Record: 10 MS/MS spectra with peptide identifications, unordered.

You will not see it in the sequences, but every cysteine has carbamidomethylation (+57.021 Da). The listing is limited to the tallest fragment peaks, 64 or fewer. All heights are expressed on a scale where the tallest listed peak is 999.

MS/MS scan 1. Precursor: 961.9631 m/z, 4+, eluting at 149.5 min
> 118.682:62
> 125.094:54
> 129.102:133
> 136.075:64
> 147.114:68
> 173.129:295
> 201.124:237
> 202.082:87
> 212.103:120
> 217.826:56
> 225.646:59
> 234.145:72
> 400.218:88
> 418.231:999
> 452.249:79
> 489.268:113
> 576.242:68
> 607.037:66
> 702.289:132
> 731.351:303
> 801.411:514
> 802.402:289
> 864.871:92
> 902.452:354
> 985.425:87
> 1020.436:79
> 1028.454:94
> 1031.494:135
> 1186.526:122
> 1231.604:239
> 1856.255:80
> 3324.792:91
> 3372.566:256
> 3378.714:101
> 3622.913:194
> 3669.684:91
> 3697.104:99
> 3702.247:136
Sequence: DNKEQFM(+15.99)ENHNPINSATSISNIISIETPNTAPSSK (confidence 90%)
Modified residues: oxidation on M7; Calculated mass: 3843.8221 Da; Residues whose order the peaks leave open: D1-N11, P12-I23, S24-I25, P28-T30, P32-S33
Peak identities: y1-H2O at 129.102, y1 at 147.114, SI-CO internal at 173.129, SI internal at 201.124, a2 at 202.082, NP internal at 212.103, y2 at 234.145, y4-H2O at 400.218, y4 at 418.231, y5 at 489.268, b11++ at 702.289, y8 at 801.411, y9 at 902.452, b17-NH3++ at 985.425, b18-H2O++ at 1028.454, y10 at 1031.494, y12 at 1231.604

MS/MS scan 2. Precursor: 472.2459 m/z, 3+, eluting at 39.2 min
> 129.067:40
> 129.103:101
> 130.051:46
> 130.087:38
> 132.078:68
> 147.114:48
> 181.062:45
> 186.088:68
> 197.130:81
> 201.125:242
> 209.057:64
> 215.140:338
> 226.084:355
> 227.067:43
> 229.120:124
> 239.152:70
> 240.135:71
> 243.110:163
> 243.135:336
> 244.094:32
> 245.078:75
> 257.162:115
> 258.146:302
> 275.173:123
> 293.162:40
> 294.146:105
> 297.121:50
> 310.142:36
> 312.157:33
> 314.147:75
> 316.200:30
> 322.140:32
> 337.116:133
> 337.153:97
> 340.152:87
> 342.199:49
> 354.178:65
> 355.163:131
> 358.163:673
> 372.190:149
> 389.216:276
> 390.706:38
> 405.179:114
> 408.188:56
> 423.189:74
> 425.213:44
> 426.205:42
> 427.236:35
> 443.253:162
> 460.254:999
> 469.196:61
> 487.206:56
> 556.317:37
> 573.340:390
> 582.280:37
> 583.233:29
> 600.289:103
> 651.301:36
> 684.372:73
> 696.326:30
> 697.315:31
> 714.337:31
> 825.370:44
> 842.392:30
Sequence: LEDLENQLANQK (confidence 98%)
Modified residues: none; Calculated mass: 1413.7100 Da; Residues whose order the peaks leave open: L1-E2, L4-E5
Peak identities: y1-H2O at 129.103, y1-NH3 at 130.087, y1 at 147.114, AN internal at 186.088, DL-CO internal at 201.125, a2 at 215.140, EN-H2O internal at 226.084, ED-H2O internal at 227.067, DL internal at 229.120, NQ internal at 243.110, b2 at 243.135, EN internal at 244.094, ED internal at 245.078, y2-H2O at 257.162, y2-NH3 at 258.146, y2 at 275.173, ANQ internal at 314.147, b3-H2O at 340.152, b3 at 358.163, y3-NH3 at 372.190, y3 at 389.216, NQLA internal at 427.236, y4 at 460.254, EDLE internal at 487.206, y5-NH3 at 556.317, y5 at 573.340, b5-H2O at 582.280, b5 at 600.289, y6-NH3 at 684.372, b6-H2O at 696.326, b6-NH3 at 697.315, b6 at 714.337, b7-NH3 at 825.370, b7 at 842.392

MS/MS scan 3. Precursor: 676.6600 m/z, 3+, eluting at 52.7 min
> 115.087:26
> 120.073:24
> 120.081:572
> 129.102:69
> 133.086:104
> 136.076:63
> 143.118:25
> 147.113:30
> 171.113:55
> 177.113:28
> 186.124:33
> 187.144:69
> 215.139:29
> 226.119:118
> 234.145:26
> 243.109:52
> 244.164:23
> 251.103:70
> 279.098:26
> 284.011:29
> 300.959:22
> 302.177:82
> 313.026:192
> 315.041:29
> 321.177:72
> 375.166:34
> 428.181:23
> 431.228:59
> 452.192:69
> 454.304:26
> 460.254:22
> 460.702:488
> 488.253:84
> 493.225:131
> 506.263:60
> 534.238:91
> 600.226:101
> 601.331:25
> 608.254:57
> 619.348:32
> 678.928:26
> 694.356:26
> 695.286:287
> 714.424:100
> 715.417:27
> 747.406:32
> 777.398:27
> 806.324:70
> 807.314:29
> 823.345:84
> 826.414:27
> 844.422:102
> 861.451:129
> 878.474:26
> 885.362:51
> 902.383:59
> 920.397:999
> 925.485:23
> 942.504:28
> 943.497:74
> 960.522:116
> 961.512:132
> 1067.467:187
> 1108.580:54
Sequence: IGSFTIQNVFPQSDGDSSK at M+1 (confidence 85%)
Modified residues: none; Calculated mass: 2025.9643 Da; Residues whose order the peaks leave open: I1-G2, S3-T5, G15-D16
Peak identities: imm(F) at 120.081, y1-H2O at 129.102, a2 at 143.118, y1 at 147.113, b2 at 171.113, TI-CO internal at 187.144, TI internal at 215.139, PQ internal at 226.119, y2 at 234.145, QN internal at 243.109, y3 at 321.177, PQSD internal at 428.181, y9-NH3++ at 452.192, y9++ at 460.702, b5-H2O at 488.253, y5 at 493.225, b5 at 506.263, y10++ at 534.238, PQSDGD internal at 600.226, b6-H2O at 601.331, y6 at 608.254, b6 at 619.348, y7 at 695.286, b7 at 747.406, y8-NH3 at 806.324, y8 at 823.345, b8-NH3 at 844.422, b8 at 861.451, y9-H2O at 902.383, y9 at 920.397, b9-H2O at 942.504, b9-NH3 at 943.497, b9 at 960.522, y10 at 1067.467

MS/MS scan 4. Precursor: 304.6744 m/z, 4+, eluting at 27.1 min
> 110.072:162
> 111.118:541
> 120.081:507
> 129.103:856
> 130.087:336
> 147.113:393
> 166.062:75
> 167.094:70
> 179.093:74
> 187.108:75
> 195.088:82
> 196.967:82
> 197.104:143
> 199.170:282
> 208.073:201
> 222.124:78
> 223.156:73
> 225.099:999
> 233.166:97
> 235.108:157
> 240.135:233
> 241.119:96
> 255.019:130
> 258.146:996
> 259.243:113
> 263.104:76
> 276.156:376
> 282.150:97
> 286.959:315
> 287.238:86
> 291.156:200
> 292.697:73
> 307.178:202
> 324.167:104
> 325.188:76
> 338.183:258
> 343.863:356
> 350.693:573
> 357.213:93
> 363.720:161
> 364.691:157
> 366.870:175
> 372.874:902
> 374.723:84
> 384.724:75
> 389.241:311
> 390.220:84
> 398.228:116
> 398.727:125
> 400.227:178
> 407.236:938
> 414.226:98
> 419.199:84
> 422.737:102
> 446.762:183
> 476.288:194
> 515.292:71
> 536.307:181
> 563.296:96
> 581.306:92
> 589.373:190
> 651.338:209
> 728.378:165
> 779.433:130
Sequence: VSHIKDFIEK (confidence 99%)
Modified residues: none; Calculated mass: 1214.6659 Da; Residues whose order the peaks leave open: none
Peak identities: imm(H) at 110.072, imm(F) at 120.081, y1-H2O at 129.103, y1-NH3 at 130.087, y1 at 147.113, b2 at 187.108, y2-H2O at 258.146, y2 at 276.156, b3 at 324.167, SHI internal at 338.183, y8+++ at 343.863, IKD internal at 357.213, y9+++ at 372.874, y3 at 389.241, y6++ at 390.220, b7++ at 414.226, y7++ at 446.762, y8++ at 515.292, y4 at 536.307, y5 at 651.338, y6 at 779.433

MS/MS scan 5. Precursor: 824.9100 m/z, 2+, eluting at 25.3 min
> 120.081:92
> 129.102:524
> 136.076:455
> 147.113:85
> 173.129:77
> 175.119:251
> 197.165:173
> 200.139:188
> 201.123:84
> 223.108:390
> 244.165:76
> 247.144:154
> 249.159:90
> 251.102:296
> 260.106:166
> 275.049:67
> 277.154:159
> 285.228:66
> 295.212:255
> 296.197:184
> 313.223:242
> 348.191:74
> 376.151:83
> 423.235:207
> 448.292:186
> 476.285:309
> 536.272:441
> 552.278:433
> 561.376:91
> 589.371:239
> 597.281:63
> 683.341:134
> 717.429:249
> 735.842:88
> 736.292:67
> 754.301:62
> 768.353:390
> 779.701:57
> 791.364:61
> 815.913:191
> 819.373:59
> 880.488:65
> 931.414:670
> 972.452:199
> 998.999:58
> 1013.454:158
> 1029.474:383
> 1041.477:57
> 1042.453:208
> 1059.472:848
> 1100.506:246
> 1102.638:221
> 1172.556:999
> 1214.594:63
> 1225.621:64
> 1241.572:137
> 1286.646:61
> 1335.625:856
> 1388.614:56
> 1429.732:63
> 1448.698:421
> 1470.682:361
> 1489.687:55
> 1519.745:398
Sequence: KALYLQYTDETFR at M+1 (confidence 90%)
Modified residues: none; Calculated mass: 1646.8304 Da; Residues whose order the peaks leave open: T8-D9, T11-F12
Peak identities: imm(F) at 120.081, imm(Y) at 136.076, y1 at 175.119, b2 at 200.139, LY-CO internal at 249.159, LY internal at 277.154, a3 at 285.228, b3-H2O at 295.212, b3-NH3 at 296.197, b3 at 313.223, ALY internal at 348.191, y3 at 423.235, a4 at 448.292, b4 at 476.285, y4 at 552.278, a5 at 561.376, b5 at 589.371, b6 at 717.429, y6 at 768.353, parent-NH3++ at 815.913, b7 at 880.488, y7 at 931.414, y8-NH3 at 1042.453, y8 at 1059.472, y9 at 1172.556, b10 at 1225.621, y10 at 1335.625, y11 at 1448.698, y12 at 1519.745

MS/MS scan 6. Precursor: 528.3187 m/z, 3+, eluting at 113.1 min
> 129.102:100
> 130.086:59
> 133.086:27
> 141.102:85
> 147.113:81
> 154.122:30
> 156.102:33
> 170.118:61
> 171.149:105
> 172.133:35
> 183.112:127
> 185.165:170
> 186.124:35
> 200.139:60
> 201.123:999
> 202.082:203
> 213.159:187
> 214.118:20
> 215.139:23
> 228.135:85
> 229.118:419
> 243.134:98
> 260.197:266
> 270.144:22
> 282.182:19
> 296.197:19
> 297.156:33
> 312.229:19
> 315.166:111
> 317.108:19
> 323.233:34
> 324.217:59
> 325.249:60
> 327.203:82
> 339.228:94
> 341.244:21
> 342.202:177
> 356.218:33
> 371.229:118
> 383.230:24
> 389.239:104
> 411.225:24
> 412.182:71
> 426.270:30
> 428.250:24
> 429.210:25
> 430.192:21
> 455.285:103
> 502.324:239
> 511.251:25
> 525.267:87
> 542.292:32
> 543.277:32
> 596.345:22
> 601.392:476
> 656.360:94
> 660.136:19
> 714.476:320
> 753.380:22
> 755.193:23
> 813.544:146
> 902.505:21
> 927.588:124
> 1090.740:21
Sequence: DLISNINVIVLELK (confidence 99%)
Modified residues: none; Calculated mass: 1581.9342 Da; Residues whose order the peaks leave open: D1-L2, S4-N5
Peak identities: y1-H2O at 129.102, y1-NH3 at 130.086, y1 at 147.113, VI-CO internal at 185.165, NV-CO internal at 186.124, NI-CO internal at 200.139, a2 at 201.123, SN internal at 202.082, VI internal at 213.159, NV internal at 214.118, LE-CO internal at 215.139, NI internal at 228.135, b2 at 229.118, LE internal at 243.134, y2 at 260.197, ISN-H2O internal at 297.156, VIV internal at 312.229, ISN internal at 315.166, INV internal at 327.203, b3 at 342.202, LEL internal at 356.218, y3-H2O at 371.229, y3 at 389.239, b4-H2O at 411.225, NVIV internal at 426.270, LISN internal at 428.250, SNIN internal at 429.210, IVLE internal at 455.285, y4 at 502.324, b5-H2O at 525.267, b5 at 543.277, y5 at 601.392, b6 at 656.360, y6 at 714.476, b7-NH3 at 753.380, y7 at 813.544, y8 at 927.588

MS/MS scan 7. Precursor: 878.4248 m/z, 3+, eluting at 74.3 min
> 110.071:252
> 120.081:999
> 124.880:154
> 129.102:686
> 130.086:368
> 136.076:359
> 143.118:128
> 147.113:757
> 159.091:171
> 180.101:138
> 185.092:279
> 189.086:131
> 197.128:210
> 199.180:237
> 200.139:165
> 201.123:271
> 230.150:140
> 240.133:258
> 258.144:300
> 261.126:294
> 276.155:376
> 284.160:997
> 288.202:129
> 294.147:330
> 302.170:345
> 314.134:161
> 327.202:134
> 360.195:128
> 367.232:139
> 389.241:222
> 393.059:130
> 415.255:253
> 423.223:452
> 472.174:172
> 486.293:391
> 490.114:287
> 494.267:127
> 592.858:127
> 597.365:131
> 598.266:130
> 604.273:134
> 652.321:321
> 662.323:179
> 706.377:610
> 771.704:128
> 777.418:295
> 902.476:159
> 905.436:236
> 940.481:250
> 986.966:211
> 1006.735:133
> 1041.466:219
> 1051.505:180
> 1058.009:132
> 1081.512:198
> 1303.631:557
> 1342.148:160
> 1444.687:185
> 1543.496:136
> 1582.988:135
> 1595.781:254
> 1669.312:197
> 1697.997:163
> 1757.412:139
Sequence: TSLLM(+15.99)VYSQGSFPEHYAPSVFEK (confidence 99%)
Modified residues: oxidation on M5; Calculated mass: 2632.2519 Da; Residues whose order the peaks leave open: T1-S2, M5-V6, Y7-F12, P13-H15, P18-V20
Peak identities: imm(H) at 110.071, imm(F) at 120.081, y1-H2O at 129.102, y1-NH3 at 130.086, imm(Y) at 136.076, y1 at 147.113, PS internal at 185.092, b2 at 189.086, SL internal at 201.123, y2-H2O at 258.144, LM(+15.99) internal at 261.126, y2 at 276.155, b3-H2O at 284.160, b3 at 302.170, LM(+15.99)V internal at 360.195, b4 at 415.255, y3 at 423.223, b6-CH4SO at 597.365, PEHYA internal at 598.266, y11++ at 652.321, y6 at 706.377, y7 at 777.418, y8 at 940.481, y17++ at 986.966, y11 at 1303.631

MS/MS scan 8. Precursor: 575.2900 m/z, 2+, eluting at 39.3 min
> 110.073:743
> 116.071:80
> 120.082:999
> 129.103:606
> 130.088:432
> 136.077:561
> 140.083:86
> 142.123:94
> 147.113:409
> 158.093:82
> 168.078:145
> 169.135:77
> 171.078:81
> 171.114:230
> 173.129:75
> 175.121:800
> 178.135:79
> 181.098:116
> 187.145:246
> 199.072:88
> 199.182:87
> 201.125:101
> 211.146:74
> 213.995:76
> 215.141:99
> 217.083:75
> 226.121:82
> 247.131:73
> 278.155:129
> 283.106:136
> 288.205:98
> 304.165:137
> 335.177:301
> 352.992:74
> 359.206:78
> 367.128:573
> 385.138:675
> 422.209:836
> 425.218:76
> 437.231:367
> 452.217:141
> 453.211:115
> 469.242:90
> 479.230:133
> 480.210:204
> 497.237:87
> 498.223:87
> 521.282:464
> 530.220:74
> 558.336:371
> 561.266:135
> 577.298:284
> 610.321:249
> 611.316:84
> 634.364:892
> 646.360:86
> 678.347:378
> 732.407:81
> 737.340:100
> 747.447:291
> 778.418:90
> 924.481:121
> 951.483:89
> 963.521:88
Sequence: QGDTILVSGMK at M+1 (confidence 90%)
Modified residues: none; Calculated mass: 1147.5907 Da; Residues whose order the peaks leave open: Q1-G2, D3-T4
Peak identities: y1-H2O at 129.103, y1-NH3 at 130.088, y1 at 147.113, a2 at 158.093, b2-H2O at 168.078, y2 at 278.155, b3-H2O at 283.106, y3 at 335.177, b4-NH3 at 385.138, y4 at 422.209, b5-H2O at 497.237, b5-NH3 at 498.223, y5 at 521.282, b6-H2O at 610.321, y6 at 634.364, y7 at 747.447, y9 at 963.521

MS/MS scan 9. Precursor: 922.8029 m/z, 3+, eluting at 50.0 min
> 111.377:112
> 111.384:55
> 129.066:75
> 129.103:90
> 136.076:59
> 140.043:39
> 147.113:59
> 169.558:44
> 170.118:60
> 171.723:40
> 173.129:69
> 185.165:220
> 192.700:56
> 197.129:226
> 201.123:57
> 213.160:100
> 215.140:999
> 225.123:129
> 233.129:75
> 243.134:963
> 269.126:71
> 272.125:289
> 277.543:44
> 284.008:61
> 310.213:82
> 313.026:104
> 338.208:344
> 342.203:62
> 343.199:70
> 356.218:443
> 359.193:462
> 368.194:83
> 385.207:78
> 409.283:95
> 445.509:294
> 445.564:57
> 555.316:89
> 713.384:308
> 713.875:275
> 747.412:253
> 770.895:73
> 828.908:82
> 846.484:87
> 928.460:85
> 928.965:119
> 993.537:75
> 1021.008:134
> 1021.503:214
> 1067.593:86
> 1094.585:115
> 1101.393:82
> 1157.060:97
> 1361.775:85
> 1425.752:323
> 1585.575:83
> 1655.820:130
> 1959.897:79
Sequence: EILVGDVGQTVDDPYATFVKM(+15.99)LPDK (confidence 99%)
Modified residues: oxidation on M21; Calculated mass: 2765.3833 Da; Residues whose order the peaks leave open: E1-I2, V4-V7, G8-Q9, T10-V11, P14-A16, K20-L22, P23-D24
Peak identities: y1-H2O at 129.103, imm(Y) at 136.076, y1 at 147.113, TV-CO internal at 173.129, LV-CO internal at 185.165, TV internal at 201.123, LV internal at 213.160, a2 at 215.140, b2-H2O at 225.123, b2 at 243.134, VGD internal at 272.125, b3-H2O at 338.208, b3 at 356.218, y3 at 359.193, LVGD internal at 385.207, y5-CH4SO at 555.316, y12++ at 713.384, y6 at 747.412, y13++ at 770.895, y7 at 846.484, y16++ at 928.460, y16++ isotope at 928.965, y8 at 993.537, y18++ at 1021.008, y18++ isotope at 1021.503, y9 at 1094.585, y12 at 1425.752, y14 at 1655.820

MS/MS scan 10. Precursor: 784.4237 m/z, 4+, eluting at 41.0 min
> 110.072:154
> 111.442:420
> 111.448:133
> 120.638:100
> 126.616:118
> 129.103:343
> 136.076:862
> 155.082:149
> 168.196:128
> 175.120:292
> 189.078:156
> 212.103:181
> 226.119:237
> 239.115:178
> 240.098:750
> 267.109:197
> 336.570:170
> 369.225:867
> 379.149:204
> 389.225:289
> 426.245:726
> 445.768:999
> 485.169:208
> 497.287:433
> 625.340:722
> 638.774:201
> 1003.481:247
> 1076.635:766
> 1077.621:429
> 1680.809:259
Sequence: QRHELLLGAGSGPGAGQQQATPGALLQAGPPR at M+1 (confidence 90%)
Modified residues: none; Calculated mass: 3132.6541 Da; Residues whose order the peaks leave open: Q1-L6, G8-T21, P22-L26
Peak identities: imm(H) at 110.072, GP internal at 155.082, y1 at 175.120, GPG internal at 212.103, PGA internal at 226.119, HE-CO internal at 239.115, HE internal at 267.109, y3 at 369.225, b6++ at 389.225, y4 at 426.245, b7++ at 445.768, y5 at 497.287, y6 at 625.340, y11 at 1076.635

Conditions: Sampled organism(s): Homo sapiens. Digestion of the proteins employed trypsin. Fragmentation was carried out by HCD.